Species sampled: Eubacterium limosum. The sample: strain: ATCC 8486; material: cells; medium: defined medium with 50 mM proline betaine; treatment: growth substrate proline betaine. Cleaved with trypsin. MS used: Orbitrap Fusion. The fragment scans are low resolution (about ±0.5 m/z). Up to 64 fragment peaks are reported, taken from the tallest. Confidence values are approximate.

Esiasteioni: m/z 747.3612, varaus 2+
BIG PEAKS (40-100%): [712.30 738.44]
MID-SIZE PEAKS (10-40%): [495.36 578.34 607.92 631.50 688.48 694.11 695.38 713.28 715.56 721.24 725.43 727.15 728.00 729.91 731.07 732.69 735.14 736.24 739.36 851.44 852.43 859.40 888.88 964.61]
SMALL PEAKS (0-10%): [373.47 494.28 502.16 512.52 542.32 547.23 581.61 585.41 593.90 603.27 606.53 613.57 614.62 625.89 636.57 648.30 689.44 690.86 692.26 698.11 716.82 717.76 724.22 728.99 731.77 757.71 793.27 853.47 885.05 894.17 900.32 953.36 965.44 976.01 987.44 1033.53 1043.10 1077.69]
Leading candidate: SQNSLIYGHSTMR 99%
Mods: none | Chemical formula: C62H100N20O21S | Explained intensity: 20% | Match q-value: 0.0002 | Measured neutral mass: 1492.708 Da
Annotation:
* 494.28 = y_4
* 512.52 = b_5-H2O
* 631.50 = y_5
* 688.48 = y_6
* 738.44 = prec-H2O(2+)
* 851.44 = y_7
* 964.61 = y_8
* 965.44 = y_8 13C
* 1077.69 = y_9